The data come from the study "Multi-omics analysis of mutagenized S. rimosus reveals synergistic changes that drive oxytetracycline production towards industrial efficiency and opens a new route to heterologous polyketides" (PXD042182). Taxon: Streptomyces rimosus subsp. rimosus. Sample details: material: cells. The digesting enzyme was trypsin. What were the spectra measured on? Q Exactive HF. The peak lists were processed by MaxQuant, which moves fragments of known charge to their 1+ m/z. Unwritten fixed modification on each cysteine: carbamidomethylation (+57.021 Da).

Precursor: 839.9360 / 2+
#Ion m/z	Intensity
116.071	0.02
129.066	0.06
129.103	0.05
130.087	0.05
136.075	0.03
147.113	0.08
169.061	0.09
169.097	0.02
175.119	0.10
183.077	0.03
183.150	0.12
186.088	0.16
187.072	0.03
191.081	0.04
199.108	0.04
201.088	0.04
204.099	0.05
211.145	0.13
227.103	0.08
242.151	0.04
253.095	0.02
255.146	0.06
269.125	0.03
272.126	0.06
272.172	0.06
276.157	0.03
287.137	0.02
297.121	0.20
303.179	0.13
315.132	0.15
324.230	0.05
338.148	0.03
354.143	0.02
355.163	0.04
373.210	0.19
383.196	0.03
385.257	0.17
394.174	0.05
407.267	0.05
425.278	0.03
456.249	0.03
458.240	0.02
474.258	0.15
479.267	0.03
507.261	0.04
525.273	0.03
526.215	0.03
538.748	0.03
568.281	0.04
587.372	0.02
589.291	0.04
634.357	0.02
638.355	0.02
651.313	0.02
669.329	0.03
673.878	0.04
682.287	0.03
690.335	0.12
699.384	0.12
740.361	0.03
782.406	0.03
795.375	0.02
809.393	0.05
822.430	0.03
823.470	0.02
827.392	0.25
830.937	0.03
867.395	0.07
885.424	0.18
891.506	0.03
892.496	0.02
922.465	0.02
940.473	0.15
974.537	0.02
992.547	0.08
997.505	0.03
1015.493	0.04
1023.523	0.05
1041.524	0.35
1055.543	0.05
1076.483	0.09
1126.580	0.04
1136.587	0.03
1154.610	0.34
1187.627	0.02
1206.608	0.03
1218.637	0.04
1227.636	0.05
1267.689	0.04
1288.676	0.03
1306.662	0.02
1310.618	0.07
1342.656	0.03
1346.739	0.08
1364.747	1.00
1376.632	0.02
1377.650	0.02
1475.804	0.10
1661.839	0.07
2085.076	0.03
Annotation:
147.113 → y1 +K
276.157 → y2 +E
373.210 → y3 +P
474.258 → y4 +T
589.291 → y5 +D
690.335 → y6 +T
827.392 → y7 +H
940.473 → y8 +L
1041.524 → y9 +T
1154.610 → y10 +L
1267.689 → y11 +L
634.357 → y11^2
1364.747 → y12 +P
187.072 → b2 +EG
315.132 → b3 +Q
525.273 → b5 +PL
638.355 → b6 +L
1306.662 → b12
129.103 → y1-18
130.087 → y1-17
456.249 → y4-18
922.465 → y8-18
1023.523 → y9-18
1136.587 → y10-18
1346.739 → y12-18
673.878 → y12-18^2
169.061 → b2-18
297.121 → b3-18
394.174 → b4-18
507.261 → b5-18
287.137 → a3
830.937 → precursor-18^2
183.150 → int. PL-28
186.088 → int. GQ
199.108 → int. TP
211.145 → int. PL
227.103 → int. PE
324.230 → int. PLL
354.143 → int. HTD
425.278 → int. PLLT
First choice: EGQPLLTLHTDTPEK
Certainty: firm, 99%
Close rivals: none found
Modifications: none
Formula: C73H119N19O26
Calculated mass: 1677.8574 Da
Error: +0.0 ppm
Share of listed intensity explained: 61%
Source protein: Pyrimidine-nucleoside phosphorylase (pdp, A0ABY3YZG9)
Residues: 379-393
Order taken from the database: E1-G2